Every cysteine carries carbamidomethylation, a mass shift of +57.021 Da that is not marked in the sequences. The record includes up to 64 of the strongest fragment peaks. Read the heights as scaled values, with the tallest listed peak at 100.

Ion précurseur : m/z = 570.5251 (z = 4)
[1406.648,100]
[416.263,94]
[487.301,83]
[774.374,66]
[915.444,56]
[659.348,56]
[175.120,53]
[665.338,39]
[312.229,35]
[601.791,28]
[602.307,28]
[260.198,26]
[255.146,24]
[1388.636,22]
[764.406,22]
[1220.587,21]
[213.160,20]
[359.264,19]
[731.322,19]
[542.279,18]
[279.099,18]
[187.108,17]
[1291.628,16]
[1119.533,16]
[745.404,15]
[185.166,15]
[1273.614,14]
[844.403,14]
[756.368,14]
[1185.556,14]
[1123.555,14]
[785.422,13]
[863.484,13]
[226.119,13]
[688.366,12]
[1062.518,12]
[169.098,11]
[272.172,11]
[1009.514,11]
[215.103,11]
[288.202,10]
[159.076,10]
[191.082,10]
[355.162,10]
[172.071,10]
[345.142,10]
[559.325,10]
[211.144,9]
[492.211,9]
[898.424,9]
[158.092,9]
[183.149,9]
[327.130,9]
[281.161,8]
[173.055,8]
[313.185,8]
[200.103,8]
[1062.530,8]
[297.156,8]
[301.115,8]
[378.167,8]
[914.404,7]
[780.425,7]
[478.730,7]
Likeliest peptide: NGEGVHHIAFGTADVDGDAGAIR
Estimated probability: 99%
Intensity explained: 61% | Cleavages seen: 16 of 22 | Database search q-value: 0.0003 | Protein: Glyoxalase/Bleomycin resistance protein/Dioxygenase superfamily protein (SRIMR7_12440, A0ABY3YZD5) | Location: 78-100 | Species: Streptomyces rimosus
Peak annotations: 175.120 [y1] | 288.202 [y2] | 416.263 [y4] | 487.301 [y5] | 659.348 [y7] | 774.374 [y8] | 172.071 [b2] | 301.115 [b3] | 731.322 [b7] | 844.403 [b8] | 915.444 [b9] | 1062.518 [b10] | 1119.533 [b11] | 1220.587 [b12] | 1291.628 [b13] | 1406.648 [b14] | 158.092 [y1-NH3] | 756.368 [y8-H2O] | 898.424 [b9-NH3] | 601.791 [b12-H2O²⁺] | 1273.614 [b13-H2O] | 1388.636 [b14-H2O] | 159.076 [internal GT] | 173.055 [internal DG] | 187.108 [internal DV-CO] | 200.103 [internal AGA] | 215.103 [internal DV] | 313.185 [internal AGAI] | 345.142 [internal GTAD]

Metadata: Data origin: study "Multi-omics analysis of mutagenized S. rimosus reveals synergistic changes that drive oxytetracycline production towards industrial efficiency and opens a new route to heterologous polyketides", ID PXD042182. The biological material was derived from Streptomyces rimosus subsp. rimosus. Recorded for this sample: material: cells. Peptides were produced with trypsin as the protease. Measured on Q Exactive HF. Fragments with a clear isotope pattern were recalculated as singly charged ions.